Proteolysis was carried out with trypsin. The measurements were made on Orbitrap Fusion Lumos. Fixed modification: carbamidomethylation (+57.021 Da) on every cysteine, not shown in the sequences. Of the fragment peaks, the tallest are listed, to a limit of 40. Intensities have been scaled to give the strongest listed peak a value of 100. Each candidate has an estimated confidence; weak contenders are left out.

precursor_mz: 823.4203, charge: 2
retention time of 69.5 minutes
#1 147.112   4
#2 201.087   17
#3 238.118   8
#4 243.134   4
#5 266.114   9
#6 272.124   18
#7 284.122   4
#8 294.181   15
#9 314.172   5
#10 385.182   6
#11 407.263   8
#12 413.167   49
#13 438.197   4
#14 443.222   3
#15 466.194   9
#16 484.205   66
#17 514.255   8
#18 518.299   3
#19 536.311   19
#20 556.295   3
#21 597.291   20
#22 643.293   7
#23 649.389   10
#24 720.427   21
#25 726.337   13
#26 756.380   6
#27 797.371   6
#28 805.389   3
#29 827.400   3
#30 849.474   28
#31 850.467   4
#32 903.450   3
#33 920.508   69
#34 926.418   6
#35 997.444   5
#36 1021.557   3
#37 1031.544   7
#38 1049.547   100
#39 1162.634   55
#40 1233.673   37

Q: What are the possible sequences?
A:
  [Gln->pyro-Glu]-QTAEALEAEAIEIFK [secure]

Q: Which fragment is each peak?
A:
y1 147.112
y2 294.181
y3 407.263
y4 536.311
y5 649.389
y6 720.427
y7 849.474
y8 920.508
y9 1049.547
y10 1162.634
y11 1233.673
b3 284.122
b4 413.167
b5 484.205
b6 597.291
b7 726.337
b8 797.371
b9 926.418
b10 997.444
y4-H2O 518.299
y9-H2O 1031.544
b3-H2O 266.114
b5-H2O 466.194
int AE 201.087
int LE 243.134
int AEA 272.124
int EAL 314.172

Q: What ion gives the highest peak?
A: The peak at m/z 1049.547 is y9: the last 9 residues (EAEAIEIFK), charge 1+.

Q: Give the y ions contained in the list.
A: y1, y2, y3, y4, y5, y6, y7, y8, y9, y10 and y11.